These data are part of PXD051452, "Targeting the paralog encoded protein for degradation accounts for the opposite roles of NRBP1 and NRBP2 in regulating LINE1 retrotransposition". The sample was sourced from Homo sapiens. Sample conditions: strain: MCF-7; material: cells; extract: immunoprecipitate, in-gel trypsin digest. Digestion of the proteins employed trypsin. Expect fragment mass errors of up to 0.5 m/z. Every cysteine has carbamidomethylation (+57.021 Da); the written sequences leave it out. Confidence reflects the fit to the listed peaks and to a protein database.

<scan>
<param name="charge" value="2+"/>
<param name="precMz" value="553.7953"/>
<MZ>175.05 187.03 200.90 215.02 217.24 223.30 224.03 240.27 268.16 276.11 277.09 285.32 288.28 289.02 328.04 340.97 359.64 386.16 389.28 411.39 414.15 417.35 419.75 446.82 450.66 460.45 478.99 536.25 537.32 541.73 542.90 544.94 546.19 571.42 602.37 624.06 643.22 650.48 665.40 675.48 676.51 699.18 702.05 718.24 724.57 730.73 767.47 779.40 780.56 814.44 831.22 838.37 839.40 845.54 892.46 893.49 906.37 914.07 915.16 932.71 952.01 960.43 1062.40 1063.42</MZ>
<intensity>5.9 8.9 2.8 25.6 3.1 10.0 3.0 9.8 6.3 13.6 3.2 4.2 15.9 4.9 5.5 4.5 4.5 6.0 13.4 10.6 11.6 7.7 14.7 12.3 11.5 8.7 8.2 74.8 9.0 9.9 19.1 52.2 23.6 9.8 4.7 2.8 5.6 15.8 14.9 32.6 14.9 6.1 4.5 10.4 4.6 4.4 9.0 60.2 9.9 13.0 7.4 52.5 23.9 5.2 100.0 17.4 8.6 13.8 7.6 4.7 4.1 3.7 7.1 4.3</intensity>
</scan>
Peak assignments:
175.05  y1
276.11  y2
389.28  y3
536.25  y4
665.40  y5
779.40  y6
892.46  y7
446.82  y7 2+
215.02  b2
328.04  b3
718.24  b6
814.44  b7-NH3
187.03  a2
414.15  a4
544.94  precursor-H2O 2+
537.32  y4 iso1
780.56  y6 iso1
893.49  y7 iso1
Possible sequences:
#1 AE[Methyl]LNEFLTR [fairly confident]
Modified residues: methylation on E2
Formula: C49H79N13O16
Explained intensity: 50%
Bonds covered: 7 of 8
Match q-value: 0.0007
Species: Homo sapiens